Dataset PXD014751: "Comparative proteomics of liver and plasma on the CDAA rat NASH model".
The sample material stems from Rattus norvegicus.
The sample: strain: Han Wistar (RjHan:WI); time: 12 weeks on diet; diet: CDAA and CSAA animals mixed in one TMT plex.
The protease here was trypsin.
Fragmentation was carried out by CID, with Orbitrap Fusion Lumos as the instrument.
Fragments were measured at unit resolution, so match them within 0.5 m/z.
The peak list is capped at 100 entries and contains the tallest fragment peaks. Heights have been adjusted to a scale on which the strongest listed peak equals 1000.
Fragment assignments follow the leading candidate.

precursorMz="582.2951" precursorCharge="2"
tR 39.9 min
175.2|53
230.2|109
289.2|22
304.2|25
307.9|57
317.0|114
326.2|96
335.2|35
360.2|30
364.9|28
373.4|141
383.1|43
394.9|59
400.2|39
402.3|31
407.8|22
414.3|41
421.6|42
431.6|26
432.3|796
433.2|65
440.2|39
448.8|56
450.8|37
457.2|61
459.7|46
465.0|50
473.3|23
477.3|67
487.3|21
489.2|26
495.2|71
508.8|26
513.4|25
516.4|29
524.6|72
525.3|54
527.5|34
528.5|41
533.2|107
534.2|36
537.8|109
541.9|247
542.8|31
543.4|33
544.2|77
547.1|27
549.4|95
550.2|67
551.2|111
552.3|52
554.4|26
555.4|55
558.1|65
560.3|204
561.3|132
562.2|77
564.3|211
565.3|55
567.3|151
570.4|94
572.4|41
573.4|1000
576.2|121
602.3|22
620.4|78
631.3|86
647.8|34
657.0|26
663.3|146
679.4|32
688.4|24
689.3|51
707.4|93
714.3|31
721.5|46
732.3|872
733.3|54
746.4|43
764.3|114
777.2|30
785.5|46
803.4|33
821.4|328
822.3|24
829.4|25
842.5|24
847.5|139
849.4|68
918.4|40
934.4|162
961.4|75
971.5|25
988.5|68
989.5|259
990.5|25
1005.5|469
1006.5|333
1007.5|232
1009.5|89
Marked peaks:
175.2 y1 +R
400.2 y4 +GPA
457.2 y5 +G
544.2 y6 +S
631.3 y7 +S
732.3 y8 +T
847.5 y9 +D
317.0 b1 +(tmt)-S
432.3 b2 +D
533.2 b3 +T
620.4 b4 +S
707.4 b5 +S
764.3 b6 +G
821.4 b7 +G
918.4 b8 +P
989.5 b9 +A
326.2 y3-NH3
440.2 y5-NH3
714.3 y8-H2O
829.4 y9-H2O
414.3 b2-H2O
602.3 b4-H2O
689.3 b5-H2O
746.4 b6-H2O
803.4 b7-H2O
971.5 b9-H2O
289.2 a1
573.4 p-H2O 2+
433.2 b2 iso1
534.2 b3 iso1
733.3 y8 iso1
822.3 b7 iso1
990.5 b9 iso1
Assignment: (tmt)-SDTSSGGPAR, near certain, 99%
Monoisotopic mass: 1162.5781 Da | Precursor error: -2.1 ppm | Explained intensity: 48% | Bond coverage: 9 of 9 | Cleavage: one end was not made by the enzyme